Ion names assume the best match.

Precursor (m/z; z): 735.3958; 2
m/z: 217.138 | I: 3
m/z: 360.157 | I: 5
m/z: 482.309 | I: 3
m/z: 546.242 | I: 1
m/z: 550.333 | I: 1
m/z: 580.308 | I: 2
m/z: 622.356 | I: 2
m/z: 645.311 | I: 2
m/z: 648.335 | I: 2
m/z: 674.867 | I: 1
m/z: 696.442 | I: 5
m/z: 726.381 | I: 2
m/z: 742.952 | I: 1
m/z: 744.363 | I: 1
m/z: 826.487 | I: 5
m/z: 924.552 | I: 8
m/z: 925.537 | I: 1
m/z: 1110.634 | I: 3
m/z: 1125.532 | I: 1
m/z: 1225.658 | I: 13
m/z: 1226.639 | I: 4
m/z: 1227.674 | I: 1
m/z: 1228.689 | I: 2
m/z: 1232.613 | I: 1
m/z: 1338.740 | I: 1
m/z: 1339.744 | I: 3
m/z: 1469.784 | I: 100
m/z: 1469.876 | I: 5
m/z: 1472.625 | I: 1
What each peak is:
482.309: y4
696.442: y5
924.552: y7
1110.634: y8
1225.658: y9
1338.740: y10
360.157: b3
546.242: b4
645.311: b5
1125.532: b8
217.138: a2
726.381: precursor-H2O^2+
1469.784: precursor
550.333: int K(hib)HVV
580.308: int VEK(hib)H
First choice: MIDWVEK(hib)HVVK (90%)
Mods: hydroxyisobutyrylation on K7; Error: +1.5 ppm; Bonds covered: 8 of 10; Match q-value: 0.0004; Source protein: ATP synthase peripheral stalk subunit b, mitochondrial (Atp5pb, Q9CQQ7); Residues: 215-225; Species: Mus musculus; Termini: one end was not made by the enzyme; Order taken from the database: V9-K11

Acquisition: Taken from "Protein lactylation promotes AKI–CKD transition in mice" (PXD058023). The sample material stems from Mus musculus. Experimental condition: material: kidney. Enzymatic digestion was performed using trypsin. Spectra from timsTOF Pro. Charge deconvolution was applied to those fragments whose charge was readable.